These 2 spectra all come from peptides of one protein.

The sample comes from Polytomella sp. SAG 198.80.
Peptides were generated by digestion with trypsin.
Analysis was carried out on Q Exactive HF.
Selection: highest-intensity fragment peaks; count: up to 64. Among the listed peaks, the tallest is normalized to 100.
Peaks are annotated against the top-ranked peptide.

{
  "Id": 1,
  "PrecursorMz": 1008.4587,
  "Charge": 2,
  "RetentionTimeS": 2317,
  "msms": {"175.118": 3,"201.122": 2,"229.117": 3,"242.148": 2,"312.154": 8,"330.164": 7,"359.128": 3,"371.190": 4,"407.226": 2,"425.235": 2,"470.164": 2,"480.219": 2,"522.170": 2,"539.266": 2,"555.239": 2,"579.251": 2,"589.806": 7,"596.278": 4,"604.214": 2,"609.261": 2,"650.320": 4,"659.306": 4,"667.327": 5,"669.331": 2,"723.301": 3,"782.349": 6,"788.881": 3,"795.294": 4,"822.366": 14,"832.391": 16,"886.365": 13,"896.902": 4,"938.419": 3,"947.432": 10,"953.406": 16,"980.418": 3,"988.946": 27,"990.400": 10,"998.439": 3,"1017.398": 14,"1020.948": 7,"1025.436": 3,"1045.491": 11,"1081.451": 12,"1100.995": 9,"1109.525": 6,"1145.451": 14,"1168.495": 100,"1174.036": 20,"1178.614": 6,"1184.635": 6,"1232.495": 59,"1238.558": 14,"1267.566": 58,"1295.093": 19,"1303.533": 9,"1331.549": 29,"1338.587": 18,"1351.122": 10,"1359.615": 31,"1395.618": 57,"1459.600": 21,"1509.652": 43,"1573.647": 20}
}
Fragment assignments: y1 +R at 175.118, y4 +M(+15.99)AS at 480.219, y5 +E at 609.261, y6 +N at 723.301, y7 +Y at 886.365, y8 +M at 1017.398, y9 +Q at 1145.451, y10 +S at 1232.495, y11 +V at 1331.549, y13 +GA at 1459.600, y14 +N at 1573.647, b2 +DL at 229.117, b3 +T at 330.164, y6-CH4SO at 659.306, y7-CH4SO at 822.366, y8-CH4SO at 953.406, y10-CH4SO at 1168.495, y11-CH4SO at 1267.566, y13-CH4SO at 1395.618, y14-CH4SO at 1509.652, b3-H2O at 312.154, b4-H2O at 425.235, b7-H2O at 667.327, a2 at 201.122
Peptide matches: {"DLTLNGAVSQMYNEM(+15.99)ASR": "99%"}

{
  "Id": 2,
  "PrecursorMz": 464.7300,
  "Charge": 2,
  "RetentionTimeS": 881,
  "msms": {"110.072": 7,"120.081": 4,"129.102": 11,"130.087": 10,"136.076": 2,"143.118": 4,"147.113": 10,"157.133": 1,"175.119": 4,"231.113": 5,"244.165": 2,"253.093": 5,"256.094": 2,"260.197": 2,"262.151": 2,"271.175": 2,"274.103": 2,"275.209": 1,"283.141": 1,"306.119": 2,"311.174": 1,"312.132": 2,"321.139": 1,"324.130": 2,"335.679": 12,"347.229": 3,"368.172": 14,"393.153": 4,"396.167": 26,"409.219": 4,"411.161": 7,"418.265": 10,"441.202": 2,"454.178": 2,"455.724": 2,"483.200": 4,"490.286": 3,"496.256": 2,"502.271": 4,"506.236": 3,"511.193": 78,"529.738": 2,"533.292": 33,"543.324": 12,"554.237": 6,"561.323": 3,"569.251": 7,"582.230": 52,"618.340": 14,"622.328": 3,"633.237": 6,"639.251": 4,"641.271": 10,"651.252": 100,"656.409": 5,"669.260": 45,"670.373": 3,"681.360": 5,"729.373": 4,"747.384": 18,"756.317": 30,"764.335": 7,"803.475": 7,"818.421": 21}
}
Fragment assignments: y1 +K at 147.113, y2 +I at 260.197, y3 +S at 347.229, y4 +A at 418.265, y5 +D at 533.292, y6(2+) +H at 335.679, b3 +(-17.03)-QFH at 396.167, b4 +D at 511.193, b5 +A at 582.230, b6 +S at 669.260, y1-H2O at 129.102, y1-NH3 at 130.087, b6-H2O at 651.252, b7-H2O at 764.335, a2 at 231.113, a3 at 368.172, a4 at 483.200, a5 at 554.237, a6 at 641.271, prec-H2O(2+) at 455.724, int(HD) at 253.093, int(DAS-H2O) at 256.094, int(DAS) at 274.103, int(HDA) at 324.130, int(HDAS) at 411.161, immonium H at 110.072, immonium F at 120.081
Peptide matches: {"(-17.03)-QFHDASIK": "99%"}

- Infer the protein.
  60S ribosomal protein L18a (PPAR00522_LOCUS14045, A0A7S0YJ75, Polytomella parva).

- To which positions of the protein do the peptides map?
  DLTLNGAVSQMYNEMASR (101-118), QFHDASIK (146-153).

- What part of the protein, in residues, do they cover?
  That is 26 of 182 residues, so 14%.